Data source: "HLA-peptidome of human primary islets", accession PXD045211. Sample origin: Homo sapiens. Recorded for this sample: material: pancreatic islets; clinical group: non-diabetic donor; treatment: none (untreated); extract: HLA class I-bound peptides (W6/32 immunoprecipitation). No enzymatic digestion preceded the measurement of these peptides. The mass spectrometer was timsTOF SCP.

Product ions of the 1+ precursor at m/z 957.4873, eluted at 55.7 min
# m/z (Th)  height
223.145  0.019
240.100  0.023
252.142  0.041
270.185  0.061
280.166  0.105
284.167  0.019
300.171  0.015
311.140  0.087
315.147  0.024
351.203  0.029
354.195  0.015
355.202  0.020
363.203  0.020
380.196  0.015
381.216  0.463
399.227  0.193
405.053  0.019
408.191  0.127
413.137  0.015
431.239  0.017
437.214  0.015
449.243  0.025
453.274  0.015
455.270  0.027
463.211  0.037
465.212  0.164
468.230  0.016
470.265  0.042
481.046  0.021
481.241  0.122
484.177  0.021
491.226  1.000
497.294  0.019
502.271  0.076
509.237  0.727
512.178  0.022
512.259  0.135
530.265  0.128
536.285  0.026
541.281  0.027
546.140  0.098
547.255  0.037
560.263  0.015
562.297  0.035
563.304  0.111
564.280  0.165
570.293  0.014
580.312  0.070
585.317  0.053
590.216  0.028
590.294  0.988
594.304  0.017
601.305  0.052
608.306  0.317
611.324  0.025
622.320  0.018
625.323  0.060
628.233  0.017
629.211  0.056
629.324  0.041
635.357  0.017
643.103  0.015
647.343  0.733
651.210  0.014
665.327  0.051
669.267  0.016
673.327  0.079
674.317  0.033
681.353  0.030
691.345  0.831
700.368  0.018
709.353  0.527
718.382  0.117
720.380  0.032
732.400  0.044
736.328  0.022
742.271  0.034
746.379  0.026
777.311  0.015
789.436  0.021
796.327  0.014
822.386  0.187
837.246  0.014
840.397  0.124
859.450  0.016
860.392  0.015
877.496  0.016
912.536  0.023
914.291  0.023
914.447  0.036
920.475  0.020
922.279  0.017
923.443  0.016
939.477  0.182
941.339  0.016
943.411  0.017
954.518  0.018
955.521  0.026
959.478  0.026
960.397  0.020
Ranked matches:
#1 (-17.03)-QQAPTVTMV (0.99)
Modified residues: cyclisation to pyroglutamate on the N-terminus
Elemental formula: C41H68N10O14S
Share of listed intensity explained: 68%
Labelled peaks: 449.243 = y4 | 647.343 = y6 +PT | 718.382 = y7 +A | 240.100 = b2 +(-17.03)-QQ | 311.140 = b3 +A | 408.191 = b4 +P | 509.237 = b5 +T | 608.306 = b6 +V | 709.353 = b7 +T | 840.397 = b8 +M | 431.239 = y4-H2O | 629.324 = y6-H2O | 700.368 = y7-H2O | 491.226 = b5-H2O | 590.294 = b6-H2O | 691.345 = b7-H2O | 822.386 = b8-H2O | 380.196 = a4 | 481.241 = a5 | 580.312 = a6 | 681.353 = a7 | 939.477 = precursor-H2O | 399.227 = int PTVT | 530.265 = int PTVTM